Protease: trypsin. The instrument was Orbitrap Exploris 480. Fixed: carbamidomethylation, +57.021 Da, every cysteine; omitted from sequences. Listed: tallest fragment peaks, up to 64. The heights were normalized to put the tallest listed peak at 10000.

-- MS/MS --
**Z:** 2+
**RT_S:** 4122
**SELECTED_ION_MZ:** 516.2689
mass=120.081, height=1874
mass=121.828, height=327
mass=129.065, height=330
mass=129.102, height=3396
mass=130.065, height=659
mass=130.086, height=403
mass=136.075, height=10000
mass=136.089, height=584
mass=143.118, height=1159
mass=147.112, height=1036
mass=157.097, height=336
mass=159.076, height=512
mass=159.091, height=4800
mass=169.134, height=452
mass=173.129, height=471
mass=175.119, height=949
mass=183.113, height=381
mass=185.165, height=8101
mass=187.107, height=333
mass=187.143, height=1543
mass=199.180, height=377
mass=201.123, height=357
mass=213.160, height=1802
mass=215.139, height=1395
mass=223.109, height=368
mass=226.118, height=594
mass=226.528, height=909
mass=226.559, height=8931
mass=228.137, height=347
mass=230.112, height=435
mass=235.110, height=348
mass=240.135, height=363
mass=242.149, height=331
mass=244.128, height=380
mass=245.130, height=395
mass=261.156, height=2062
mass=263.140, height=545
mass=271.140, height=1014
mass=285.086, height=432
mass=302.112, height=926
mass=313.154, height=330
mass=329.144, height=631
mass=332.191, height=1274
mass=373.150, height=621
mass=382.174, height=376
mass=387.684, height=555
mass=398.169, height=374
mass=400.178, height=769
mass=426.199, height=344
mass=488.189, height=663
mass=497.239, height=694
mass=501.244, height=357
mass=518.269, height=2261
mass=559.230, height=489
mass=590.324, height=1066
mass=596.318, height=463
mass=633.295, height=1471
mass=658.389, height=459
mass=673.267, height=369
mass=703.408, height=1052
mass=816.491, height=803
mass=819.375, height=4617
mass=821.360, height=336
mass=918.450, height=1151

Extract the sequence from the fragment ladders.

The precursor, m/z 516.2689 with charge state 2+, has neutral mass 1030.523 Da.

Beginning at water plus a proton (19.018), read the y ions from the C-terminus:
y1 147.112: +128.094 = K
y2 261.156: +114.044 = N
y3 332.191: +71.035 = A
y4 518.269: +186.078 = W
y5 633.295: +115.026 = D
y6 819.375: +186.080 = W
y7 918.450: +99.075 = V
MH+ - last y ion: 113.08 = L/I

So the match is IVWDWANK, and its mass works out to 1030.524 Da. The ladders do not distinguish L from I.

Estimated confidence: very high
Interpreted peaks: 129.102 y1-H2O; 130.086 y1-NH3; 147.112 y1; 159.091 imm. W; 185.165 a2; 213.160 b2; 244.128 y2-NH3; 261.156 y2; 332.191 y3; 373.150 internal-DWA; 488.189 internal-WDW; 501.244 y4-NH3; 518.269 y4; 559.230 internal-WDWA; 633.295 y5; 819.375 y6; 918.450 y7